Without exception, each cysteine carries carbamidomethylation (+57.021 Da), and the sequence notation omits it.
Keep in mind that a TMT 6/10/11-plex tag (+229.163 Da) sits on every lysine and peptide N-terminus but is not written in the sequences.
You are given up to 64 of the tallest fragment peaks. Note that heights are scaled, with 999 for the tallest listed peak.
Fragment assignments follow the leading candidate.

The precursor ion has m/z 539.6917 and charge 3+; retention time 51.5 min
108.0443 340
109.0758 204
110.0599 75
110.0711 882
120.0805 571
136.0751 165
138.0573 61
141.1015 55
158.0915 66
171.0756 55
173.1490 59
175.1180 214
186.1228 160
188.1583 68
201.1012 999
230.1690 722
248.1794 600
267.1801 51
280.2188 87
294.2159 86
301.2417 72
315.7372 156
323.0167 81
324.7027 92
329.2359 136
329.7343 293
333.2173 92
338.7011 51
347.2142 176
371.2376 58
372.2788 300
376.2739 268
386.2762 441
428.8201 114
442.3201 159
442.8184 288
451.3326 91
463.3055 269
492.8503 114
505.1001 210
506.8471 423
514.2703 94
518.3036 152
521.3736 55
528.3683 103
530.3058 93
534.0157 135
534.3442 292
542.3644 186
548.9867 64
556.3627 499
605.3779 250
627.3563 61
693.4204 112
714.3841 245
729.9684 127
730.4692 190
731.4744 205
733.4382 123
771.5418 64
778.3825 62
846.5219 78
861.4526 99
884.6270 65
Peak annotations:
376.2739 y1 +K
463.3055 y2 +S
534.3442 y3 +A
605.3779 y4 +A
733.4382 y5 +Q
846.5219 y6 +L
294.2159 b1++ +K
329.7343 b2++ +A
771.5418 b3 +L
386.2762 b3++
884.6270 b4 +L
442.8184 b4++
506.8471 b5++ +Q
542.3644 b6++ +A
534.0157 precursor-NH3+++
230.1690 tag ion
Proposed peptide: KALLQAASK, probability 99%
Mods: only the fixed ones; Formula: C65[13C]12H136N15[15N]3O18; Precursor error: -3.8 ppm; Bond coverage: 8 of 8; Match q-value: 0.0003; Measured neutral mass: 1616.053 Da

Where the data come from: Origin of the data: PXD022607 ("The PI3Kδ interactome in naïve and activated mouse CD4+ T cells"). Source species: Mus musculus. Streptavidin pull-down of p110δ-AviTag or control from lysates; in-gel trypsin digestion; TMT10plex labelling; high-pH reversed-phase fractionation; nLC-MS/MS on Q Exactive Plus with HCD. Recorded for this sample: material: CD4+ T cell blasts; extract: streptavidin affinity purification; mixed: p110δ-AviTag vs control pull-down, unstimulated vs TCR-stimulated. The digesting enzyme was trypsin. Instrument: Q Exactive Plus, HCD.